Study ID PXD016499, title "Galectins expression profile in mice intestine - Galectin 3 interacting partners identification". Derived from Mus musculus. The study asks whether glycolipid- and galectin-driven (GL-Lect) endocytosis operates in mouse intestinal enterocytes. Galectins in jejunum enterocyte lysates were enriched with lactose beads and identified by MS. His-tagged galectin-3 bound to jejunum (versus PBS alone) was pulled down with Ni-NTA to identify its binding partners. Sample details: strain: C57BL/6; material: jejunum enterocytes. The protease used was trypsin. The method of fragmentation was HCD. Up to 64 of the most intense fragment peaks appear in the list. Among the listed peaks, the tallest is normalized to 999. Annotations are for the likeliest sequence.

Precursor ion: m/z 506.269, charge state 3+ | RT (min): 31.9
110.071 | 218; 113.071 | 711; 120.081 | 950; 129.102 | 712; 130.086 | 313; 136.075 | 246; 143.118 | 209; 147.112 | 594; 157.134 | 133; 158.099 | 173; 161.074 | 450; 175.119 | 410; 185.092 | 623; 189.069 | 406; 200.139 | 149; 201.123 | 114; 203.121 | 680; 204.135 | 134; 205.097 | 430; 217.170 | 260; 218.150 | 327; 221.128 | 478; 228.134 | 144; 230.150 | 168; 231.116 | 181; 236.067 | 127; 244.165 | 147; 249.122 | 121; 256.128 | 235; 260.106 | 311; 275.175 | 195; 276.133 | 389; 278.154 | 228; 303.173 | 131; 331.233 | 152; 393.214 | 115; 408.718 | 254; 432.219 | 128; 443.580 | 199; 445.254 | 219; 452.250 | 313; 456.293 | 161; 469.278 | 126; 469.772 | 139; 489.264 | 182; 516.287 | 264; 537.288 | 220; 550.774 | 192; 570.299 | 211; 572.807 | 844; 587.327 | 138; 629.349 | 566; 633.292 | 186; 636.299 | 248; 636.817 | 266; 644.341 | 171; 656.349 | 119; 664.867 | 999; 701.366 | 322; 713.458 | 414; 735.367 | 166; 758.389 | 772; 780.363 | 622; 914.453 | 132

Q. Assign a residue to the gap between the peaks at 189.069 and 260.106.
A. With a residue mass of 71.037, alanine (A) matches the gap of 71.037.

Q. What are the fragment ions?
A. y1 +R at 175.119 | y3 +QE at 432.219 | y6^2 +IRD at 408.718 | y8^2 +KE at 537.288 | y9^2 +A at 572.807 | y10^2 +L at 629.349 | y11^2 +A at 664.867 | y11^3 at 443.580 | b2 +GM at 189.069 | b3 +A at 260.106 | b7 at 701.366 | y11-17^2 at 656.349 | b6-17^2 at 278.154 | a2 at 161.074

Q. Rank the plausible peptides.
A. {"GMALAKEIRDQER": 0.99}